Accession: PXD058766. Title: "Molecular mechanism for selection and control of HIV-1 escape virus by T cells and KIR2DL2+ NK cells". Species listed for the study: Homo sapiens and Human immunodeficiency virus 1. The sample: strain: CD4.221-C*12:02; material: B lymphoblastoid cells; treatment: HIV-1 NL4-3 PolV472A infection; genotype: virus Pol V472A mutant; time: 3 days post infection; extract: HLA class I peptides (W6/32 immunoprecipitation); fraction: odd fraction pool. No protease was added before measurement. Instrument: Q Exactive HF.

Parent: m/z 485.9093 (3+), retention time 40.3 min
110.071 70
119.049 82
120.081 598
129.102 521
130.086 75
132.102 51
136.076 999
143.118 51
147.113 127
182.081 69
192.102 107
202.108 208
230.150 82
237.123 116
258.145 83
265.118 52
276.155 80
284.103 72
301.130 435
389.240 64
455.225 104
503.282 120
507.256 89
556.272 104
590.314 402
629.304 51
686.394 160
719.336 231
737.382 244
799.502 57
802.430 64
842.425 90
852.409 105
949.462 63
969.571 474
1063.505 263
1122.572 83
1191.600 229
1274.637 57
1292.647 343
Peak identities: 147.113: y1+; 276.155: y2+; 389.240: y3+; 503.282: y4+; 590.314: y5+; 737.382: y6+; 852.409: y7+; 949.462: y8+; 1063.505: y10+; 1191.600: y11+; 1292.647: y12+; 265.118: b2+; 507.256: b5+; 719.336: b7+; 129.102: y1-H2O+; 130.086: y1-NH3+; 258.145: y2-H2O+; 1274.637: y12-H2O+; 237.123: a2+; 230.150: TK internal; 120.081: Imm-F; 136.076: Imm-Y
Best hit: YTKGGPDFSNLEK
ID confidence: 99%
Mods: none
Molecular formula: C65H98N16O22
Monoisotopic mass: 1454.7042 Da
Share of listed intensity explained: 68%
Bonds covered: 11 of 12
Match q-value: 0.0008
Source protein: NudC domain-containing protein 2 (NUDCD2, Q8WVJ2)
Position in protein: 145-157
Species: Homo sapiens
Observed mass: 1454.706 Da
Residues whose order the peaks leave open: none